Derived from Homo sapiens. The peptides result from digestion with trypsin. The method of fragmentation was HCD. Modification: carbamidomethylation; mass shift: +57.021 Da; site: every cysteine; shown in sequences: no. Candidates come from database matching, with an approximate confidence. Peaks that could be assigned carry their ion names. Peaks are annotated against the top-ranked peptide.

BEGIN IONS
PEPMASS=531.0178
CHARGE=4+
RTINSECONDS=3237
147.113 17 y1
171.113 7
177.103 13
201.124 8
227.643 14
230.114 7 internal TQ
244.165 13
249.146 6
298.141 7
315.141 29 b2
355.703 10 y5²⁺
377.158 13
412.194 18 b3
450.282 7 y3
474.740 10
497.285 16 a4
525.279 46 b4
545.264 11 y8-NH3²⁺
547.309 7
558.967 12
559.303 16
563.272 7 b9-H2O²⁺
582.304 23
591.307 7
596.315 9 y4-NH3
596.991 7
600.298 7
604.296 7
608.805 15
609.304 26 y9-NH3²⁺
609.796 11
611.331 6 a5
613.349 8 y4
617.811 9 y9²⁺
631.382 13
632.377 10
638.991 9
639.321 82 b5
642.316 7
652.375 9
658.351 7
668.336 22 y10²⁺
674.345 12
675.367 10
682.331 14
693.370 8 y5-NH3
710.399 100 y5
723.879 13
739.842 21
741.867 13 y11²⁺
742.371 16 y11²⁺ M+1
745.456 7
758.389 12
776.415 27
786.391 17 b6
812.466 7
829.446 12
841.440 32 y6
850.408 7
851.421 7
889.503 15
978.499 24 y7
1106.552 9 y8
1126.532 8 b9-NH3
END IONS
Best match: [Carbamyl]-DRPINFTQQHMPYFRK (0.99)
Elemental formula: C95H141N29O25S | Calculated mass: 2120.0374 Da | Share of listed intensity explained: 57% | Taxon: Homo sapiens